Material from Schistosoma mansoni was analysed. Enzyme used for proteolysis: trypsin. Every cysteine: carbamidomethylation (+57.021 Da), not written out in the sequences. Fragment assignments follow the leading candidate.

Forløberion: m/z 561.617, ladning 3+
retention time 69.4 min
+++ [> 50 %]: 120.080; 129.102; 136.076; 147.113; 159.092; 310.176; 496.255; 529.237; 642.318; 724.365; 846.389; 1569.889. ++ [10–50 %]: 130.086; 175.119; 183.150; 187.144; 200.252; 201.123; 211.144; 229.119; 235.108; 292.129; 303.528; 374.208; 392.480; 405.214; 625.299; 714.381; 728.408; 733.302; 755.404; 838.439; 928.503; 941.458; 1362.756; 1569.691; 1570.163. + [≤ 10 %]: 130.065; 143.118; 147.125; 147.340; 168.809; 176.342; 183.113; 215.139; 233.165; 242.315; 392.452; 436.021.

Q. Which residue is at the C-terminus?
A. The residue is lysine (K).

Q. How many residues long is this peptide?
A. It contains 13 residues.

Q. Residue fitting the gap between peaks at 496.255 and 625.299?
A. That is a gap of 129.044, so it matches glutamate (E) (residue mass 129.043).

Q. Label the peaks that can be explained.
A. [(129.102, "y1-H2O"), (130.086, "y1-NH3"), (136.076, "imm(Y)"), (147.113, "y1"), (159.092, "imm(W)"), (183.150, "a2"), (211.144, "b2"), (310.176, "y2"), (374.208, "PIY internal"), (496.255, "y3"), (625.299, "y4"), (724.365, "y5"), (733.302, "PIYDED internal"), (846.389, "b7"), (941.458, "b8-H2O")]

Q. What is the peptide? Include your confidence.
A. LPIYDEDIVEWYK [0.99]
Probable second peptide in the scan: REGADLLTIGYAIYK (3+, m/z 561.64): b5 529.237, b6 642.318, y6 714.381, b7 755.404